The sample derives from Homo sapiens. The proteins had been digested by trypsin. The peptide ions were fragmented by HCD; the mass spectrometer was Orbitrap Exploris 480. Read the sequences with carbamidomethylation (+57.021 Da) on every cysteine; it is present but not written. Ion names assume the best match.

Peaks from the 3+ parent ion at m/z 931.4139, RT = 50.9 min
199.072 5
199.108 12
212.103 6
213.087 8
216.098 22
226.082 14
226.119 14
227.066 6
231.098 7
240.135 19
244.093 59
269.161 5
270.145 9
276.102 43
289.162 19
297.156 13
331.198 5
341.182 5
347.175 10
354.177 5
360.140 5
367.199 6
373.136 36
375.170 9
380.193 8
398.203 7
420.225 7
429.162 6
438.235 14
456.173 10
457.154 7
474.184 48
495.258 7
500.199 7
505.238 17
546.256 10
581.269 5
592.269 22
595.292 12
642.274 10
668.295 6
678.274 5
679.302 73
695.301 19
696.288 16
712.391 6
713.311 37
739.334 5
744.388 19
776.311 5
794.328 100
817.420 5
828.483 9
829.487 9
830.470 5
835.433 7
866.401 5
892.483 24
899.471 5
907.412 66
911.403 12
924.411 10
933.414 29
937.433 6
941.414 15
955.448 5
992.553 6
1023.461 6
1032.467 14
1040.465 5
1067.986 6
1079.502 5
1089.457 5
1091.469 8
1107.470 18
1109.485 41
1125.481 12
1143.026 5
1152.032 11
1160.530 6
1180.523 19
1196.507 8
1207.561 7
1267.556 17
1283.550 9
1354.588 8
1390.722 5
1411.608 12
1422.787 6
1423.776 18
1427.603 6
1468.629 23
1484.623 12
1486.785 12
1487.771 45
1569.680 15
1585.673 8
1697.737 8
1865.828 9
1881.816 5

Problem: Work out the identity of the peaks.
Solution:
* 289.16 = y2 +NR
* 505.24 = y4 +SE
* 592.27 = y5 +S
* 679.30 = y6 +S
* 794.33 = y7 +D
* 907.41 = y8 +L
* 1125.48 = y9 +W[Dioxidation]
* 1283.55 = y11 +SA
* 1427.60 = y13 +GS
* 1484.62 = y14 +G
* 1585.67 = y15 +T
* 1881.82 = y19
* 941.41 = y19^2+
* 1040.47 = y21^2+ +PT
* 244.09 = b2 +NE
* 373.14 = b3 +E
* 474.18 = b4 +T
* 642.27 = b6 +PA
* 713.31 = b7 +A
* 911.40 = b9 +PT
* 1079.50 = b11 +PA
* 1207.56 = b13 +GA
* 776.31 = y7-H2O
* 1107.47 = y9-H2O
* 226.08 = b2-H2O
* 227.07 = b2-NH3
* 456.17 = b4-H2O
* 457.15 = b4-NH3
* 695.30 = b7-H2O
* 696.29 = b7-NH3
* 216.10 = a2
* 199.11 = int. TP
* 213.09 = int. ET-H2O
* 226.12 = int. PAG
* 231.10 = int. ET
* 240.14 = int. PAA
* 270.15 = int. TPA
* 297.16 = int. PAGA
* 341.18 = int. TPAA
* 360.14 = int. EET
* 367.20 = int. APTP
* 398.20 = int. PAGAT
* 438.24 = int. PAAPT
* 495.26 = int. PTPAGA

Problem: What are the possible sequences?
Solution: NEETPAAPTPAGATGGSSAW[Dioxidation]LDSSSENR
Confidence: 0.90
Close rivals: -

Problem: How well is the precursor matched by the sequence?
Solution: The mass error is +1.1 ppm, as the calculated m/z is 931.4129.

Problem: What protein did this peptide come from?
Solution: Mitochondrial antiviral-signaling protein (MAVS, Q7Z434), residues 385 to 412.

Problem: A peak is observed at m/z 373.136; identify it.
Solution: Assignment for m/z 373.136: b3, i.e. the first 3 residues (NEE), charge 1+.

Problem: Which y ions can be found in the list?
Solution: y2, y4, y5, y6, y7, y8, y9, y11, y13, y14, y15, y19 and y21.